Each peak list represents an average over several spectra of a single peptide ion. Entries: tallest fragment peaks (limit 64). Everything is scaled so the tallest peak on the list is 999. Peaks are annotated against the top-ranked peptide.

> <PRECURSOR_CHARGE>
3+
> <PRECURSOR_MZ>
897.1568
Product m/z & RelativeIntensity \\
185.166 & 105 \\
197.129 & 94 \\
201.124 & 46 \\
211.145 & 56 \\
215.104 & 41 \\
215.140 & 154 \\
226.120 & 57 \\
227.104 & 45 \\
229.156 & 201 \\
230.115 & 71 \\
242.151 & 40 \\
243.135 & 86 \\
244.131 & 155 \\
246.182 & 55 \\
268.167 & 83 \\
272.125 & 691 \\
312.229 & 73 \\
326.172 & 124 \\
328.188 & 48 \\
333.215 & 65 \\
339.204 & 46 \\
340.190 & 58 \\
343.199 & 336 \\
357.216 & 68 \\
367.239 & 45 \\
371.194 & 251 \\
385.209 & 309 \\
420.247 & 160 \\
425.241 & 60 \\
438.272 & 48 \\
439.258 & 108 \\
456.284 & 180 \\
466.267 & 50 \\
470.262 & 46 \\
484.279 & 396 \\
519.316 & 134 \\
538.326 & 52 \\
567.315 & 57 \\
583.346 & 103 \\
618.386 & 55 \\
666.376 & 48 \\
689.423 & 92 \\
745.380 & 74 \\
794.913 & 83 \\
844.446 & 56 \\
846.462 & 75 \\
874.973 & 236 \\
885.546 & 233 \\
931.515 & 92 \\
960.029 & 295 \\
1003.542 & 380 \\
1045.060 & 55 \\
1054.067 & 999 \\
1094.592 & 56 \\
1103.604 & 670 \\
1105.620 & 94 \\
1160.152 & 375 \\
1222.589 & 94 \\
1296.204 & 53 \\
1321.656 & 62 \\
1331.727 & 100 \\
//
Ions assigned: 1054.067 (y21++) | 272.125 (b3+) | 1103.604 (y22++) | 484.279 (b5+) | 1003.542 (y20++) | 1160.152 (y23++) | 343.199 (a4+) | 385.209 (internal GDVL) | 960.029 (y19++) | 371.194 (b4+) | 874.973 (y17++) | 885.546 (y9+) | 229.156 (y2-NH3+) | 456.284 (a5+) | 420.247 (y4+) | 244.131 (a3+) | 519.316 (y5+) | 583.346 (b6+) | 1331.727 (y13+) | 1105.620 (y11+) | 197.129 (internal PV) | 931.515 (y18++) | 689.423 (y7+) | 268.167 (internal PVA) | 846.462 (y16++) | 312.229 (internal VLV) | 357.216 (internal AVVS) | 333.215 (y3+) | 1094.592 (y22-H2O++) | 618.386 (y6+) | 1045.060 (y21-H2O++) | 246.182 (y2+) | 466.267 (b5-H2O+) | 328.188 (internal DVL) | 201.124 (internal VT) | 227.104 (internal PE) | 367.239 (internal PVAV) | 215.104 (internal DV)
Shortlist: {"VGDVLVTSGLGGRFPEGYPVAVVSSVK": "99%"}
Mods: none; Theoretical neutral mass: 2688.4487 Da; Intensity explained: 82%; Bond coverage: 18 of 26; Source protein: Cell shape-determining protein MreC (mreC, P16926); Residues: 216-242; Species: Escherichia coli

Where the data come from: Sample source (organism): Escherichia coli. Method used for fragmentation: HCD.